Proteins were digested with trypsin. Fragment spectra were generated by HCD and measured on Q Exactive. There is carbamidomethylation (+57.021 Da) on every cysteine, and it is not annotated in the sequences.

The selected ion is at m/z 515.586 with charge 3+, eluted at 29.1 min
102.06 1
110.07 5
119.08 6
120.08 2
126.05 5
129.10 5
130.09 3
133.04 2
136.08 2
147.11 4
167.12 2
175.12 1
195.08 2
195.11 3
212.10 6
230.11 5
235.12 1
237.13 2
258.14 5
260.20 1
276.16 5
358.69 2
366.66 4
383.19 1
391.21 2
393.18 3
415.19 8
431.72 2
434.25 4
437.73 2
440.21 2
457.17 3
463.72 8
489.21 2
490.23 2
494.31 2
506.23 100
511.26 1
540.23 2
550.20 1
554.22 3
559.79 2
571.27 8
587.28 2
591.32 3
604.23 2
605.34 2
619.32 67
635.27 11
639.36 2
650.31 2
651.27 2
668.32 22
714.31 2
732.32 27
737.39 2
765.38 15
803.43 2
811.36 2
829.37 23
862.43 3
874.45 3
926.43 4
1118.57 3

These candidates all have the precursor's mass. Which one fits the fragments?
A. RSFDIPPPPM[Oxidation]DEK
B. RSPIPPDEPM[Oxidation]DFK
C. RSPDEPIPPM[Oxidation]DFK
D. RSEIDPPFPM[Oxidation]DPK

The answer is RSFDIPPPPM[Oxidation]DEK, option A.

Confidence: 99%
Marked peaks:
102.06  Imm-E
120.08  Imm-F
129.10  y1-H2O
130.09  y1-NH3
147.11  y1
167.12  internal-PP-CO
195.11  internal-PP
258.14  y2-H2O
276.16  y2
358.69  b6^2+
366.66  y6^2+
383.19  y7-CH4SO^2+
391.21  b3
415.19  y7^2+
431.72  y8-CH4SO^2+
457.17  internal-PPM[Oxidation]D
463.72  y8^2+
489.21  b4-NH3
506.23  b4
554.22  internal-PPPM[Oxidation]D
571.27  y5-CH4SO
591.32  a5
619.32  b5
635.27  y5
668.32  y6-CH4SO
714.31  y6-H2O
732.32  y6
765.38  y7-CH4SO
811.36  y7-H2O
829.37  y7
862.43  y8-CH4SO
926.43  y8